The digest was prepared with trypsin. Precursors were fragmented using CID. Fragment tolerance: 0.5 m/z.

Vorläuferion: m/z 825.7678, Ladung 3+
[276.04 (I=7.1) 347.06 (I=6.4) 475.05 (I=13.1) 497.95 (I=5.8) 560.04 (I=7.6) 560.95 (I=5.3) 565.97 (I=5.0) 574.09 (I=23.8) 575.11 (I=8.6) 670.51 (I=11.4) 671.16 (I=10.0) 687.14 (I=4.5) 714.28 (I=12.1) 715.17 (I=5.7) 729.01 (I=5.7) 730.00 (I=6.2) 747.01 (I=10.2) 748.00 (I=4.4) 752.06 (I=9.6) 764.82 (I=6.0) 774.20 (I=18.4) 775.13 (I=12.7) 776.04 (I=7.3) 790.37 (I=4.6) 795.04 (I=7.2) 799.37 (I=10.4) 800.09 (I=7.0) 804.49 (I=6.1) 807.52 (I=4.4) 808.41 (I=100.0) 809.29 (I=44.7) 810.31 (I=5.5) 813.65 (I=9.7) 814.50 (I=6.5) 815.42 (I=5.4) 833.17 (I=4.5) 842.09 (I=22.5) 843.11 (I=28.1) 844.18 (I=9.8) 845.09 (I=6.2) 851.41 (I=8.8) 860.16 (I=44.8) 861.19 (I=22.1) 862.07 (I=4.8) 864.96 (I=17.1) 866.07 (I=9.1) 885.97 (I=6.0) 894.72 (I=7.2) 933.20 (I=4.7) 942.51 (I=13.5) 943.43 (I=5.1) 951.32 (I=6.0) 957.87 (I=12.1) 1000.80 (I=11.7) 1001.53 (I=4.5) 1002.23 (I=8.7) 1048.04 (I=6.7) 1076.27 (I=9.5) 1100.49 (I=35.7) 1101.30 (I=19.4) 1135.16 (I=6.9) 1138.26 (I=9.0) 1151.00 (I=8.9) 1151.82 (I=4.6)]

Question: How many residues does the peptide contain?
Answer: Residues: 22.

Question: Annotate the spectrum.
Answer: 276.04 [y2 +TR]; 347.06 [y3 +A]; 475.05 [y4 +Q]; 574.09 [y5 +V]; 687.14 [y6 +L]; 774.20 [y7 +S]; 1002.23 [y9 +DI]; 670.51 [y12^2+ +PIQ]; 714.28 [y13^2+ +S]; 764.82 [y14^2+ +T]; 808.41 [y15^2+ +S]; 864.96 [y16^2+ +I]; 957.87 [y17^2+ +W]; 747.01 [b6]; 860.16 [b7 +I]; 851.41 [b15^2+]; 894.72 [b16^2+ +S]; 951.32 [b17^2+ +L]; 1000.80 [b18^2+ +V]; 1100.49 [b20^2+ +QA]; 1151.00 [b21^2+ +T]; 799.37 [y15-18^2+]; 942.51 [b17-18^2+]; 575.11 [y5 13C]; 748.00 [b6 13C]; 861.19 [b7 13C]

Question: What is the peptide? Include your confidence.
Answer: YNSPVWISTSPIQDISLVQATR, secure

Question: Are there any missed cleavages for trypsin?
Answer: Missed cleavages: none.

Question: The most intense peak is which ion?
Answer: m/z: 808.41 | Ion: y15^2+ | Description: the last 15 residues (STSPIQDISLVQATR), charge 2+

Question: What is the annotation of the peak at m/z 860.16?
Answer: The m/z 860.16 peak is b7, meaning the first 7 residues (YNSPVWI), charge 1+.

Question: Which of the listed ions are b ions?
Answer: b6, b7, b15, b16, b17, b18, b20 and b21.